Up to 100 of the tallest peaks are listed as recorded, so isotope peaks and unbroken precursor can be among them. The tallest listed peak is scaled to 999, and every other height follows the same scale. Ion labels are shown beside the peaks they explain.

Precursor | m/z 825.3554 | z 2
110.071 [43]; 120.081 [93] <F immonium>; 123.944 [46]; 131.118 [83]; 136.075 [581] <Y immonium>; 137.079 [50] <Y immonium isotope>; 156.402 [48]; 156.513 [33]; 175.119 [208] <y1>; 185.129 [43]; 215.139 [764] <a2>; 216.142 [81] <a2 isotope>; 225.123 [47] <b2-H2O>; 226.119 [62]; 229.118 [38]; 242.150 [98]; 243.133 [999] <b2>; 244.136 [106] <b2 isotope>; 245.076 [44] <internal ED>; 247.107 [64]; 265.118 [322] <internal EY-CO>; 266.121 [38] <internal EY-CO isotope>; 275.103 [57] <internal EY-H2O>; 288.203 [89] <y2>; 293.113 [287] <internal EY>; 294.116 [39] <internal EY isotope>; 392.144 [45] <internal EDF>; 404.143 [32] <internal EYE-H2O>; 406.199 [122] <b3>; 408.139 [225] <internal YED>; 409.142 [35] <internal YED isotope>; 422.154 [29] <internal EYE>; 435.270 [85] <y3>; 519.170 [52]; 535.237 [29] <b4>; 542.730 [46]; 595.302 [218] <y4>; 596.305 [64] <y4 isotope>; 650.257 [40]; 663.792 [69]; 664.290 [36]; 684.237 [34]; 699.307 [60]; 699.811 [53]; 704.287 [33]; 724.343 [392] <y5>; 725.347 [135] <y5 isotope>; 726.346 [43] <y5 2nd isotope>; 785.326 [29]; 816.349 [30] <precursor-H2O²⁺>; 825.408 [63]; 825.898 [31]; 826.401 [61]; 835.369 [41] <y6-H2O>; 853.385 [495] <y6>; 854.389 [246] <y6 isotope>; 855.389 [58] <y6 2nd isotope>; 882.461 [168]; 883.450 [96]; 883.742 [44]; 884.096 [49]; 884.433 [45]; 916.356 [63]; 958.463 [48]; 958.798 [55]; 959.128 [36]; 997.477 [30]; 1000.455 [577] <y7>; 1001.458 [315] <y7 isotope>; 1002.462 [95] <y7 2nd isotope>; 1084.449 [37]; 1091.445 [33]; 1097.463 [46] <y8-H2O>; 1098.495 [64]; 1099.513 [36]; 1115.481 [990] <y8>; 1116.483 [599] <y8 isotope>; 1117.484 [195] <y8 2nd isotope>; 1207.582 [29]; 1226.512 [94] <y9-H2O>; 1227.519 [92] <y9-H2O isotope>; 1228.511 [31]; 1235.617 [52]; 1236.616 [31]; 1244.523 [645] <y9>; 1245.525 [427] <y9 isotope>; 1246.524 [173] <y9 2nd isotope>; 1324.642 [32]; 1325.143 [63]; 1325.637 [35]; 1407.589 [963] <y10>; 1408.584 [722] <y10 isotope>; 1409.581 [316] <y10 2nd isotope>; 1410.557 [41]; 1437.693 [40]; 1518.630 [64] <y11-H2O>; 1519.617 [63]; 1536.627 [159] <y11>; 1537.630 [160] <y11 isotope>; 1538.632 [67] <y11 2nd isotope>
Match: IEYEDFEEC(+57.02)FLR [0.90]
PTMs: carbamidomethylation on C9 | Theoretical neutral mass: 1648.7079 Da | Mass error: -7.1 ppm | Bond coverage: 11 of 11 | Neutral mass: 1648.696 Da | Order taken from the database: none

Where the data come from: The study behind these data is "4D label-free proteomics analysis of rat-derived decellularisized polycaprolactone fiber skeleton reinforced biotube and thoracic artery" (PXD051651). The sample is from Rattus norvegicus. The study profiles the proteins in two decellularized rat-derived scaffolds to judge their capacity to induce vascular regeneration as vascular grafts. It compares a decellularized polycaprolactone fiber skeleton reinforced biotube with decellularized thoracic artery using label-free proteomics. Sample details: material: decellularized polycaprolactone fiber reinforced biotube. Protein cleavage by trypsin. Mass spectrometer Orbitrap Fusion, fragmentation HCD.